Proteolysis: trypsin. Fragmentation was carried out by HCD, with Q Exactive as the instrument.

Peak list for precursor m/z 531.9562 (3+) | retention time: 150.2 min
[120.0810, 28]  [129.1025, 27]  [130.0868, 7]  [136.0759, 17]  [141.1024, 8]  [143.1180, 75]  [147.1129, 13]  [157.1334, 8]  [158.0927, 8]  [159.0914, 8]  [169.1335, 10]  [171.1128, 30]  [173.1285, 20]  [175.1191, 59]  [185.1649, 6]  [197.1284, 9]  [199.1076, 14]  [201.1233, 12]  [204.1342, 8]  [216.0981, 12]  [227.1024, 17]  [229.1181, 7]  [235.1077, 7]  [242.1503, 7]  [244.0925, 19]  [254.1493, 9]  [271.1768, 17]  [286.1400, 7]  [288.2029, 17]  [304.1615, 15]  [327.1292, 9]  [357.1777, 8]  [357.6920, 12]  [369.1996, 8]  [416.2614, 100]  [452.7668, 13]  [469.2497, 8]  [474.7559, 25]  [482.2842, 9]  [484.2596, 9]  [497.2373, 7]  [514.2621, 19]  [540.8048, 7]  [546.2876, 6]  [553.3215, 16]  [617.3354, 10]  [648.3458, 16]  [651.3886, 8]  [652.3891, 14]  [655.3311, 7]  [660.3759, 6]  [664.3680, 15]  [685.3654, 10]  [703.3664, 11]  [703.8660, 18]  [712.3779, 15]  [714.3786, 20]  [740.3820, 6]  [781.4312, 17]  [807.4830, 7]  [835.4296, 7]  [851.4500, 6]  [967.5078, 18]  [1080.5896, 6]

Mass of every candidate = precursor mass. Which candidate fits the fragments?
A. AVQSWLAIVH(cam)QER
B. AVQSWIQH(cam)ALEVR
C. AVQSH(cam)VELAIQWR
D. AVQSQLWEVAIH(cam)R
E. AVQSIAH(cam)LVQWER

Option: D; peptide: AVQSQLWEVAIH(cam)R. A count of matched b and y ions gives 6 for A, 6 for B, 5 for C, 14 for D and 5 for E.

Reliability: 90%
Ion assignments: 143.1180 a2, 158.0927 y1-NH3, 159.0914 imm. W, 171.1128 b2, 175.1191 y1, 271.1768 a3, 369.1996 y2, 482.2842 y3, 484.2596 y7²⁺, 497.2373 b5-NH3, 514.2621 b5, 540.8048 y8²⁺, 553.3215 y4, 648.3458 y10²⁺, 652.3891 y5, 703.3664 y11-H2O²⁺, 703.8660 y11-NH3²⁺, 712.3779 y11²⁺, 781.4312 y6, 967.5078 y7, 1080.5896 y8